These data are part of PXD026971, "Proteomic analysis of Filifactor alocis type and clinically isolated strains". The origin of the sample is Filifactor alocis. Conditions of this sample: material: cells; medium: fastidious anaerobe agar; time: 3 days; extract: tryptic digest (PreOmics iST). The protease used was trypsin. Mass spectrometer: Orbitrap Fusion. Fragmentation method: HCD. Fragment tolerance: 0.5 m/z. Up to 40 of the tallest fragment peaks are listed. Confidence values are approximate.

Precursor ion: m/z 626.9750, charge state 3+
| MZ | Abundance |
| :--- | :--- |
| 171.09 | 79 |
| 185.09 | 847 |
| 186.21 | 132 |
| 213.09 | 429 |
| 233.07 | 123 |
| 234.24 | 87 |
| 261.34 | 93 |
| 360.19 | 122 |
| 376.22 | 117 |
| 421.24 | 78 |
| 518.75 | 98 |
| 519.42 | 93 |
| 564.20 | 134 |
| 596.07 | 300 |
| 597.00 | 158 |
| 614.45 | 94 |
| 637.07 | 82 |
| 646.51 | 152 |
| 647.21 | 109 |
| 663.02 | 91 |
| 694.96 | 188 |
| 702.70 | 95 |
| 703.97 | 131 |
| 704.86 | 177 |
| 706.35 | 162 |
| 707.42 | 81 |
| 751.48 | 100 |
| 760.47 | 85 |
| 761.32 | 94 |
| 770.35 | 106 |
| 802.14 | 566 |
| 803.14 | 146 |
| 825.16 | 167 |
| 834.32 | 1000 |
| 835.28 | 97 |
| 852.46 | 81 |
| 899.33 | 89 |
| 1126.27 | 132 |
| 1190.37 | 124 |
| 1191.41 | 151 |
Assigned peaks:
* 185.09 = a2
* 213.09 = b2
* 360.19 = b3
* 518.75 = y8++
* 596.07 = y10++
* 646.51 = y11++
* 694.96 = y12-H2O++
* 703.97 = y12++
* 751.48 = y13-H2O++
* 760.47 = y13++
* 770.35 = y6
* 834.32 = y14++
* 899.33 = y7
* 1190.37 = y10
ID: IVFLDTPGHEAFTEM[Oxidation]R
Estimated probability: 0.99
Modifications: oxidation on M15
Calculated mass: 1877.8982 Da
Error: +2.7 ppm
Matched intensity: 52%
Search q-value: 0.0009
Protein: Translation initiation factor IF-2 (infB, D6GRX2)
Residues: 311-326
Protein's organism: Filifactor alocis